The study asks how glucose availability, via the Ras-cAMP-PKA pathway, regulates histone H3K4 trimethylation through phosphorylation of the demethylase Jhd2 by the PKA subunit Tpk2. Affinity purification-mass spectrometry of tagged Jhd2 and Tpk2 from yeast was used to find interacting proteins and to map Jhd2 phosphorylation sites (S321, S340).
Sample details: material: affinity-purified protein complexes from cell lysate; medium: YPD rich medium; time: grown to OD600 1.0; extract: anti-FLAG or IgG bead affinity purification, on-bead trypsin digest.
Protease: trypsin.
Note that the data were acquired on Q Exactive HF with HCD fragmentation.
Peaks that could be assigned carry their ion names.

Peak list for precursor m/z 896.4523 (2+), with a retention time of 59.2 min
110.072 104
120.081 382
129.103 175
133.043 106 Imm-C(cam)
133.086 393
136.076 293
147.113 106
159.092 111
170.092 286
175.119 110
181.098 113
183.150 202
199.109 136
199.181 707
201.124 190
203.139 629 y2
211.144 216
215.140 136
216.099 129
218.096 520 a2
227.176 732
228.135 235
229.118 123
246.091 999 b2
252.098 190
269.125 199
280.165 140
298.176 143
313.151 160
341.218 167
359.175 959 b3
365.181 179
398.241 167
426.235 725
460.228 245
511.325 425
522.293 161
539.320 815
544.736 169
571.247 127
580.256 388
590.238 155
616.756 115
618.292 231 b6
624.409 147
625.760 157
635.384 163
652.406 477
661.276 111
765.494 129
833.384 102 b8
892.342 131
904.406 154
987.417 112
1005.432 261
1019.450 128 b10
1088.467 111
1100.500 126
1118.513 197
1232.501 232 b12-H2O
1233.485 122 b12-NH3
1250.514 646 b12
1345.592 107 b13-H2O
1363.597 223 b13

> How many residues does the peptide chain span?
Number of residues: 17.

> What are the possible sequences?
NMITGTSQADC[Carbamidomethyl]AILIIA
Estimated probability: 99%

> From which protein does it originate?
Elongation factor 1-alpha (TEF1, P02994), residues 101 to 117.

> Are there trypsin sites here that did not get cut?
Zero.